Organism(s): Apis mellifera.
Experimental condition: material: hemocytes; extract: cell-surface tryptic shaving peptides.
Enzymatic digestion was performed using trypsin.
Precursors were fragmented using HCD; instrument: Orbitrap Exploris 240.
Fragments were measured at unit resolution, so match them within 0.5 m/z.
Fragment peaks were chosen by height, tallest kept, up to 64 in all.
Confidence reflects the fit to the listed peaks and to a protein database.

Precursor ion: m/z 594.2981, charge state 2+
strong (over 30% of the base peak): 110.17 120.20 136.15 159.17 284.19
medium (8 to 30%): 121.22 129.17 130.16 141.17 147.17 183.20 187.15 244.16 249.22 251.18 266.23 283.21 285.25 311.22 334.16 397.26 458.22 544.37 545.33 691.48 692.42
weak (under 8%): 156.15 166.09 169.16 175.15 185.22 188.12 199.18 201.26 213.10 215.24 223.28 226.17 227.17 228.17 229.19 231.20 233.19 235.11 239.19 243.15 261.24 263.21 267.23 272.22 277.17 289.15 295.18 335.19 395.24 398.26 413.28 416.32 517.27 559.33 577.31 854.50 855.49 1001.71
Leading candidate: GEFYFFLHK - 99%
Share of listed intensity explained: 54% | Source protein: Hexamerin 70b (Hex70b, Q6J4Q1) | Location: 255-263
Assignments: y1 at 147.17, y2 at 284.19, y3 at 397.26, y4 at 544.37, y5 at 691.48, y6 at 854.50, y7 at 1001.71, b2 at 187.15, b3 at 334.16, y1-H2O at 129.17, y1-NH3 at 130.16, y2-H2O at 266.23, b2-H2O at 169.16, a2 at 159.17, immonium H at 110.17, immonium F at 120.20, immonium Y at 136.15, y5+i at 692.42